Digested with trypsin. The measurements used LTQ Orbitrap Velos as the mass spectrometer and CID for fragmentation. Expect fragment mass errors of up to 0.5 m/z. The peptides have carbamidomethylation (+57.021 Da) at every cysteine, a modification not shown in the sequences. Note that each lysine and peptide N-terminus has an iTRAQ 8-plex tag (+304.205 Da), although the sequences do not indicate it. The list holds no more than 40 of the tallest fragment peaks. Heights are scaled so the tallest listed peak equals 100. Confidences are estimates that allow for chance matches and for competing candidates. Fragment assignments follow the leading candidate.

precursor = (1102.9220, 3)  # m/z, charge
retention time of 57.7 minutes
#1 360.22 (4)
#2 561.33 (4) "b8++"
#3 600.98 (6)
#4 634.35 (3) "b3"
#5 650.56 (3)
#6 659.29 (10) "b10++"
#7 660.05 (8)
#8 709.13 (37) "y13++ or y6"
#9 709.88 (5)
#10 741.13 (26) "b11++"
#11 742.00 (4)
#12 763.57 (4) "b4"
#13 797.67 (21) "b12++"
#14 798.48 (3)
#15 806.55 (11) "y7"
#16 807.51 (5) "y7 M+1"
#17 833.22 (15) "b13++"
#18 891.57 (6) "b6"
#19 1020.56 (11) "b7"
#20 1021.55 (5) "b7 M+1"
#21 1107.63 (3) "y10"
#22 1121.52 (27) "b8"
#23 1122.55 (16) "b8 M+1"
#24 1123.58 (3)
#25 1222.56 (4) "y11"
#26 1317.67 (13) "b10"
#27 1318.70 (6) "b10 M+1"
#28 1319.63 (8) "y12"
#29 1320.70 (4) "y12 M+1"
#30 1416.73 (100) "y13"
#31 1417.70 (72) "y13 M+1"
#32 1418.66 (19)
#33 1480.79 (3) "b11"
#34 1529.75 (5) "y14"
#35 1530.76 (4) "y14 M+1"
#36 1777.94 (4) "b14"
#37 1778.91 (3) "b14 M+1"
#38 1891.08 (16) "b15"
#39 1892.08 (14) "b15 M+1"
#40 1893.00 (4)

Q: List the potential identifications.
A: TVEEGAETPVYLALLPPDATEPHGQLVR, 99%

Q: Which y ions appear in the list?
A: y7, y10, y11, y12, y13 and y14.

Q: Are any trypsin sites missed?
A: Zero missed sites.

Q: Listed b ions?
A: b3, b4, b6, b7, b8, b10, b11, b12, b13, b14 and b15.

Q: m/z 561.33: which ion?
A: Peak at m/z 561.33, assigned b8++: the first 8 residues (TVEEGAET), charge 2+.